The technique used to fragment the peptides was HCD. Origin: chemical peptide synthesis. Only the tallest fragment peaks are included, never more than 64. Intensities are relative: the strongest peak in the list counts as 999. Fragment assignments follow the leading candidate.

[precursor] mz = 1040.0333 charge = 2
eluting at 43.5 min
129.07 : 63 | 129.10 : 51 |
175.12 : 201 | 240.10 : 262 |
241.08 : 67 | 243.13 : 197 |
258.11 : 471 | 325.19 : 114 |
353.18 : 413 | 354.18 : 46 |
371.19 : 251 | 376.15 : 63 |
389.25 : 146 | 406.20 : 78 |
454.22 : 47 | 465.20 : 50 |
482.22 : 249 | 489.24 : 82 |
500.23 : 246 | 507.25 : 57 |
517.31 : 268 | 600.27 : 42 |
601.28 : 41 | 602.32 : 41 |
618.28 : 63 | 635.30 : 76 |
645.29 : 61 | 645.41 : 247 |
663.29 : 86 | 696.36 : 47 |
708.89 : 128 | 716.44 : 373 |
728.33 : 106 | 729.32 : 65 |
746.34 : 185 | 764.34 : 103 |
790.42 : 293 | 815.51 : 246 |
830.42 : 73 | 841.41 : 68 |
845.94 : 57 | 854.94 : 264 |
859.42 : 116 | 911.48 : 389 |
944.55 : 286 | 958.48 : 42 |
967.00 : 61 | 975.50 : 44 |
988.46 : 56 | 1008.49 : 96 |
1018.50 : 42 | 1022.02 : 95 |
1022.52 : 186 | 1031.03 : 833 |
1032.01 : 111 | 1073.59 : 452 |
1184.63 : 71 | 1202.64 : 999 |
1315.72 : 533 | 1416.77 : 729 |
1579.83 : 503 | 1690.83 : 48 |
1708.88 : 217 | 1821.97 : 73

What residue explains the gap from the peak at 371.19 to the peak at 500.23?
gap=129.04; residue=glutamate (E); residue mass=129.04

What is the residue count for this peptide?
It contains 17 residues.

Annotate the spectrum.
175.12 [y1+ +R], 389.25 [y3+ +TI], 517.31 [y4+ +Q], 645.41 [y5+ +K], 716.44 [y6+ +A], 815.51 [y7+ +V], 944.55 [y8+ +E], 1073.59 [y9+ +E], 1202.64 [y10+ +E], 1315.72 [y11+ +I], 1416.77 [y12+ +T], 708.89 [y12++], 1579.83 [y13+ +Y], 790.42 [y13++], 1708.88 [y14+ +E], 854.94 [y14++], 1821.97 [y15+ +L], 911.48 [y15++], 975.50 [y16++ +Q], 258.11 [b2+ +EQ], 371.19 [b3+ +L], 500.23 [b4+ +E], 663.29 [b5+ +Y], 764.34 [b6+ +T], 1690.83 [b14+], 1184.63 [y10-H2O+], 845.94 [y14-H2O++], 967.00 [y16-NH3++], 240.10 [b2-H2O+], 241.08 [b2-NH3+], 353.18 [b3-H2O+], 482.22 [b4-H2O+], 645.29 [b5-H2O+], 746.34 [b6-H2O+], 859.42 [b7-H2O+], 988.46 [b8-H2O+], 635.30 [a5+], 1031.03 [p-H2O++], 243.13 [internal LE], 406.20 [internal LEY], 507.25 [internal LEYT]

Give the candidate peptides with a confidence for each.
EQLEYTIEEEVAKQTIR, confident

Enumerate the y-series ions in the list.
y1, y3, y4, y5, y6, y7, y8, y9, y10, y11, y12, y13, y14, y15 and y16.

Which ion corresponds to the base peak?
Ion y10+ is the peak at m/z 1202.64: the last 10 residues (EEEVAKQTIR), charge 1+.